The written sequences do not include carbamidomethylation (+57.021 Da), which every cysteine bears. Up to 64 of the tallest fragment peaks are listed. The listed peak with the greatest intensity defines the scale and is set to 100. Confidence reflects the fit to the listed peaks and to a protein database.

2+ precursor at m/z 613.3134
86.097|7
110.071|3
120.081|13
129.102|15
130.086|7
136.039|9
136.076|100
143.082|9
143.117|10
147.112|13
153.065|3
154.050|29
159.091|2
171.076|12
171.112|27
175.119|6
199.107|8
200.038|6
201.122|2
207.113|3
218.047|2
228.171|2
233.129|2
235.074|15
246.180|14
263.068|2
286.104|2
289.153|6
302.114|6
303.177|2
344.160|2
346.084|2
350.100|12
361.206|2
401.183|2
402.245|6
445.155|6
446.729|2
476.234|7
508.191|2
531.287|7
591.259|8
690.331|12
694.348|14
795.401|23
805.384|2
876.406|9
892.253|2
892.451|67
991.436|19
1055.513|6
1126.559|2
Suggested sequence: VAYPTYEVGAR
Probability: 0.99
Chemical formula: C56H84N14O17 | Share of listed intensity explained: 51% | Bonds covered: 9 of 10 | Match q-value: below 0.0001 | Precursor neutral mass: 1224.612 Da
Peaks accounted for: 136.076 -> immonium Y | 143.117 -> a2 | 171.112 -> b2 | 175.119 -> y1 | 199.107 -> internal-PT | 303.177 -> y3 | 402.245 -> y4 | 446.729 -> y8++ | 531.287 -> y5 | 694.348 -> y6 | 795.401 -> y7 | 892.451 -> y8 | 1055.513 -> y9 | 1126.559 -> y10
Another precursor seems to contribute: SM[Oxidation]DWVDDDVK, charge 2, m/z 613.25; its peaks: 147.112 -> y1 | 235.074 -> b2 | 246.180 -> y2 | 350.100 -> b3 | 361.206 -> y3 | 476.234 -> y4 | 591.259 -> y5 | 690.331 -> y6 | 876.406 -> y7 | 991.436 -> y8

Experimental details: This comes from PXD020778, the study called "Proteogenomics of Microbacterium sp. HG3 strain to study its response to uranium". Sample: Microbacterium sp. The sample: strain: HG3. Proteolysis: trypsin. Data acquired on Q Exactive HF.